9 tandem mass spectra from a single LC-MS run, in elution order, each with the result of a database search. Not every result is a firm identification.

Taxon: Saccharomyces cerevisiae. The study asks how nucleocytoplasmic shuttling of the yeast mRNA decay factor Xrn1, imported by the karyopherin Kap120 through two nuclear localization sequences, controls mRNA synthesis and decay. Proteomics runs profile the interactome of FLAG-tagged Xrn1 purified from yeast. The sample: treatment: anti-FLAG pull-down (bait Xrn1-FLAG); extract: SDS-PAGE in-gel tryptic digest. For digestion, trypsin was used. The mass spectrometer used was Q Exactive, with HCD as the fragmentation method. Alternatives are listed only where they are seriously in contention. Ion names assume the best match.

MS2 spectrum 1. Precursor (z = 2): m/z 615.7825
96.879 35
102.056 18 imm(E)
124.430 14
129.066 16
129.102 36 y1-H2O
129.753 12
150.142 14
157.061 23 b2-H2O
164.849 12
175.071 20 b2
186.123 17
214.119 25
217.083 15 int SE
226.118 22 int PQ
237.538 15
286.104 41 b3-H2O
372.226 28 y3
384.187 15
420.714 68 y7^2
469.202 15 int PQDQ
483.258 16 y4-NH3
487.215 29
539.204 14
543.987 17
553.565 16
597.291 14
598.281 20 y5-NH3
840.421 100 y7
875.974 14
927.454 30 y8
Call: SSESPQDQPQK (0.90)

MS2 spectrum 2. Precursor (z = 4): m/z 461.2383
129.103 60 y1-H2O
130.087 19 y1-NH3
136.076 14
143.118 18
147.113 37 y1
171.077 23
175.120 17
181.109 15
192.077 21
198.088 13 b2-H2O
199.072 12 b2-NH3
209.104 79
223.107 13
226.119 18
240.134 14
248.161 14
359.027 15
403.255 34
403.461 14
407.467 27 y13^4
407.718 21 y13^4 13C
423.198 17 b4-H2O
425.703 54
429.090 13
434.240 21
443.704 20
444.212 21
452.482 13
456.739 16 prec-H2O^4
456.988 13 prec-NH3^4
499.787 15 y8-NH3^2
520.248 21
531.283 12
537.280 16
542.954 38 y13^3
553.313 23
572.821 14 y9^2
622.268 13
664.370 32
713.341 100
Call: QSPQEQEQKQENLKK (0.60)

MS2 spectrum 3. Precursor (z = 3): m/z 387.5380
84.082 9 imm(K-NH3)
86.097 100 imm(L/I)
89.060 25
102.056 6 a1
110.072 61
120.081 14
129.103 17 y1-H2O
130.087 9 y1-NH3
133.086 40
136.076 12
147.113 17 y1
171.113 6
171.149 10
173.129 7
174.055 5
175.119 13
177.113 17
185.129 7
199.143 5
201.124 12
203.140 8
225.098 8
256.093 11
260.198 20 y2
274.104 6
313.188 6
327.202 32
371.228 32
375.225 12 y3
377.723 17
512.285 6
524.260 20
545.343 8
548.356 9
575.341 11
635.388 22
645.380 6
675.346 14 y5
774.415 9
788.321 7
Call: EDKIWNDLK (0.99)

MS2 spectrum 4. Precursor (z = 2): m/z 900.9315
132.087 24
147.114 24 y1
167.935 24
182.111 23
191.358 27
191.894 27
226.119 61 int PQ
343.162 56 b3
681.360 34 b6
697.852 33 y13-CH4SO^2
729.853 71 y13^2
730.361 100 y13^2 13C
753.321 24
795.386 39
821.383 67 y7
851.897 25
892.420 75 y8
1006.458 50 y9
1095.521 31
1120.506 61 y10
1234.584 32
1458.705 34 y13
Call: INDPQLNNAGNENM[Oxidation]IK (0.90)

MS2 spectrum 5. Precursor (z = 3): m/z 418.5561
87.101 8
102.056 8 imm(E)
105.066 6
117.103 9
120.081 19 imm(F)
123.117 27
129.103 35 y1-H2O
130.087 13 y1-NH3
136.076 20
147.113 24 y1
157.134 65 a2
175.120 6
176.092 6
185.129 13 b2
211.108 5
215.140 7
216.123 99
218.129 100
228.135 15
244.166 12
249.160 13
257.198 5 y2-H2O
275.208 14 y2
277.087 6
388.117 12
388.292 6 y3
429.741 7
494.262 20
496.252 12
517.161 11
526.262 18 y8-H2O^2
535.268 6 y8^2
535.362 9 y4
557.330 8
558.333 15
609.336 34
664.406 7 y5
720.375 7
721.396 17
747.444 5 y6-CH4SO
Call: ALEEM[Oxidation]EFIKK (0.99)

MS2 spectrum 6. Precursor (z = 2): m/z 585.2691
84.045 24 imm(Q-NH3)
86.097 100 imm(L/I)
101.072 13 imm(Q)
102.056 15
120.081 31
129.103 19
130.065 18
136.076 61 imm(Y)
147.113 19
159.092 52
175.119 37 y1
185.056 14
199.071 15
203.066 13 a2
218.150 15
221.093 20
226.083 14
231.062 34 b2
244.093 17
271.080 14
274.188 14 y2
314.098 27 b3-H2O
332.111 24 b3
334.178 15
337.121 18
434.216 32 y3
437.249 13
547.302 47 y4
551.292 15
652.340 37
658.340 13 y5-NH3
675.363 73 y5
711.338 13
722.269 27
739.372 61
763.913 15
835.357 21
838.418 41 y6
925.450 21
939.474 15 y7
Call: DDTYQLC[Carbamidomethyl]VR (0.99)

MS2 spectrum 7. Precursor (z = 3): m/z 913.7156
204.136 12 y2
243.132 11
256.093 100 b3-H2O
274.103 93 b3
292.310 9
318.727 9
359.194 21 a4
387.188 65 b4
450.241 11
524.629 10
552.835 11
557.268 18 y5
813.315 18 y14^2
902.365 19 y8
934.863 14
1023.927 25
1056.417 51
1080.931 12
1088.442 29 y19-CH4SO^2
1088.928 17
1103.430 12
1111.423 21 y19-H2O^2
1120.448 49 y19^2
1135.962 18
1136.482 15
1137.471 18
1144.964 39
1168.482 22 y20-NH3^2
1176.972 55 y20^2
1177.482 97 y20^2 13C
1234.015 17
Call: DSAILENELEKGM[Oxidation]DEM[Oxidation]DDDSHEGK (0.90)

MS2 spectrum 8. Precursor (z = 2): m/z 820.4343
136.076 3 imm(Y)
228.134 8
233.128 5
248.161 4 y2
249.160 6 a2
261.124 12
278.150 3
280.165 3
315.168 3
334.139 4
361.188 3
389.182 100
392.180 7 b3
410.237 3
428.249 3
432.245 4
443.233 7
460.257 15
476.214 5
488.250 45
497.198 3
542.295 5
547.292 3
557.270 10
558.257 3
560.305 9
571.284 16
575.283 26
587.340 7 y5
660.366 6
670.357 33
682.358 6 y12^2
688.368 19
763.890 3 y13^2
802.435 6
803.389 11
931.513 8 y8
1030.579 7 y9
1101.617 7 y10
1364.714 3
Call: LYDFAVESKPEITK (0.90)

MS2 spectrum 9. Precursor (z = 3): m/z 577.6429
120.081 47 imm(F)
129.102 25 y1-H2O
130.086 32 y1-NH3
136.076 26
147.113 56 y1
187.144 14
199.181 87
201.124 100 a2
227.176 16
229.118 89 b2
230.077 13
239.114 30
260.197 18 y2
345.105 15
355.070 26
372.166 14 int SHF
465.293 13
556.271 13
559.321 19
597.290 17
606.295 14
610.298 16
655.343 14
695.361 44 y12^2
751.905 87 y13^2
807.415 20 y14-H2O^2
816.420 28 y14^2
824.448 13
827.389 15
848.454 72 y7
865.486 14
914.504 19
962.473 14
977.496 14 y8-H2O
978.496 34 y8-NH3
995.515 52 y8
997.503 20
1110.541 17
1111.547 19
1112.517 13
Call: VELGLSHFPESQFLK (0.99)